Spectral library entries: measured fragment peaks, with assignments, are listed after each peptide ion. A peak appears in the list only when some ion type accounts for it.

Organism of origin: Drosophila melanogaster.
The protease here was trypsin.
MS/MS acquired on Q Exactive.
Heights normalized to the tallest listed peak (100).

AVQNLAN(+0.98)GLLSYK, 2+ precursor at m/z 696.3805
101.07 23 imm Q
129.10 5 y1-18
130.09 4 y1-17
136.08 4 imm Y
143.12 29 a2
147.11 10 y1
171.11 17 b2
200.14 4 int VQ-28
201.12 2 int LS
228.13 7 int VQ
243.11 15 int QN
299.17 19 b3
310.18 13 y2
356.19 6 int QNL
396.19 6 b4-17
397.21 28 y3
413.21 10 b4
498.30 5 a5
508.28 1 b5-18
509.27 4 b5-17
510.29 14 y4
526.30 13 b5
623.38 3 y5
680.40 28 y6
778.40 1 y7-17
795.42 62 y7
848.44 6 y8-18
866.46 100 y8
979.55 22 y9
1076.56 3 y10-17
1093.59 34 y10
1203.64 28 y11-18
1221.64 8 y11
Assignment confidence: very strong, 99%